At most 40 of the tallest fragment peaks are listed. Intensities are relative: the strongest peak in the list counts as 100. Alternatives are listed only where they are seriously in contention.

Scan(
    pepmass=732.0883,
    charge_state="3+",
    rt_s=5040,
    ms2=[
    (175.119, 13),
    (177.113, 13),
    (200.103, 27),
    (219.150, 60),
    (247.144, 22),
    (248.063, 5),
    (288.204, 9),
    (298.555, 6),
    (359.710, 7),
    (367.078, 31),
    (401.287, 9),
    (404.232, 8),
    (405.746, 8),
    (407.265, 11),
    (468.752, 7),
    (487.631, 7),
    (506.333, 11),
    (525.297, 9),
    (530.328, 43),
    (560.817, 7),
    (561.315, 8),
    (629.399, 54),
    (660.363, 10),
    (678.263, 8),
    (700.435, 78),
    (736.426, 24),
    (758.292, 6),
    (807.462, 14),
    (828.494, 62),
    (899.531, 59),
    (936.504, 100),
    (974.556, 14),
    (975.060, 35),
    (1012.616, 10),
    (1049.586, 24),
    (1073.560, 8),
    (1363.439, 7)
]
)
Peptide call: FVPPLVVTEAEIAQAVEILR
Confidence: 0.99
PTMs: none
Elemental formula: C102H168N24O29
Explained intensity: 59%
Bonds covered: 10 of 19
Protein match: Acetylornithine aminotransferase (argD, P73133)
Peak labels: y1 (175.12), internal AQ (200.10), a2 (219.15), b2 (247.14), y2 (288.20), y3 (401.29), y7-H2O 2+ (405.75), internal VPPL (407.27), internal PPLVV (506.33), y4 (530.33), y5 (629.40), y6 (700.44), y7 (828.49), y8 (899.53), y18 2+ (974.56), y9 (1012.62)

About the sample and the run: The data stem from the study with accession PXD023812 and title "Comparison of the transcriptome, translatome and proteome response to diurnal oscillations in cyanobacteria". The sample was taken from Synechocystis sp. PCC 6803 substr. GT-I. Conditions of this sample: strain: PCC 6803 substrain GT-I; material: cells; medium: BG-11; setting: turbidostat photobioreactor, artificial day-night light regime, 7% CO2. Digested with trypsin. Tandem mass spectra were obtained on Q Exactive HF by means of HCD fragmentation.